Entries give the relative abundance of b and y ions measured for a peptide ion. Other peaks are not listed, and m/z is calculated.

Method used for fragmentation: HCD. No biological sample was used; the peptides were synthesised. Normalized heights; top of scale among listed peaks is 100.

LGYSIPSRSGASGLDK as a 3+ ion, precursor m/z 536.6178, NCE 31
[147.11, 10] "y1"
[171.11, 10] "b2"
[262.14, 11] "y2"
[334.18, 3] "b3"
[421.21, 3] "b4"
[432.25, 2] "y4"
[489.25, 2] "y10++"
[519.28, 3] "y5"
[537.78, 100] "y11++"
[590.31, 1] "y6"
[594.32, 24] "y12++"
[637.84, 45] "y13++"
[719.37, 34] "y14++"
[734.37, 2] "y8"
[747.88, 77] "y15++"
[977.50, 2] "y10"
[1074.55, 24] "y11"
[1233.62, 2] "b13"

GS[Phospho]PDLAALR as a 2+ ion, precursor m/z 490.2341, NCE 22
[175.12, 4] "y1"
[225.03, 9] "b2"
[288.20, 4] "y2"
[359.24, 13] "y3"
[378.22, 100] "y7++"
[430.28, 33] "y4"
[437.11, 3] "b4"
[543.36, 16] "y5"
[658.39, 18] "y6"
[755.44, 20] "y7"

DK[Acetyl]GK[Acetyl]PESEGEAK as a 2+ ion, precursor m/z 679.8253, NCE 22
[147.11, 2] "y1"
[218.15, 4] "y2"
[286.14, 30] "b2"
[343.16, 6] "b3"
[404.21, 3] "y4"
[513.27, 63] "b4"
[533.26, 1] "y5"
[537.26, 2] "y10++"
[620.29, 5] "y6"
[622.31, 6] "y11++"
[739.36, 2] "b6"
[749.33, 1] "y7"
[846.38, 100] "y8"
[955.44, 2] "b8"
[1016.49, 5] "y9"
[1073.51, 34] "y10"
[1141.50, 2] "b10"
[1212.54, 2] "b11"

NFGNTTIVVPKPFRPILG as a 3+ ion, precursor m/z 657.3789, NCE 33
[262.12, 15] "b2"
[319.14, 5] "b3"
[399.26, 2] "y4"
[400.24, 5] "y7++"
[512.82, 12] "y9++"
[562.35, 4] "y10++"
[586.33, 4] "b11++"
[611.89, 5] "y11++"
[718.95, 8] "y13++"
[769.48, 7] "y14++"
[799.48, 41] "y7"
[826.50, 4] "y15++"
[855.01, 23] "y16++"
[927.58, 5] "y8"
[1024.63, 100] "y9"
[1123.70, 23] "y10"
[1222.77, 21] "y11"
[1335.85, 4] "y12"
[1436.90, 3] "y13"

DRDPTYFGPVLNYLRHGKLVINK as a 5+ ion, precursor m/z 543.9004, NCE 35
[147.11, 51] "y1"
[261.16, 36] "y2"
[272.14, 10] "b2"
[374.24, 24] "y3"
[386.26, 3] "y7++"
[387.16, 48] "b3"
[473.31, 10] "y4"
[484.22, 14] "b4"
[485.62, 5] "y12+++"
[523.32, 23] "y13+++"
[532.84, 5] "y9++"
[556.34, 18] "y14+++"
[585.26, 100] "b5"
[586.39, 10] "y5"
[588.69, 97] "y15+++"
[607.70, 79] "y16+++"
[656.72, 15] "y17+++"
[670.91, 18] "y11++"
[727.93, 51] "y12++"
[748.33, 99] "b6"
[784.48, 97] "y13++"
[834.01, 36] "y14++"
[882.54, 13] "y15++"
[895.39, 5] "b7"
[911.05, 26] "y16++"
[952.42, 7] "b8"
[984.58, 4] "y17++"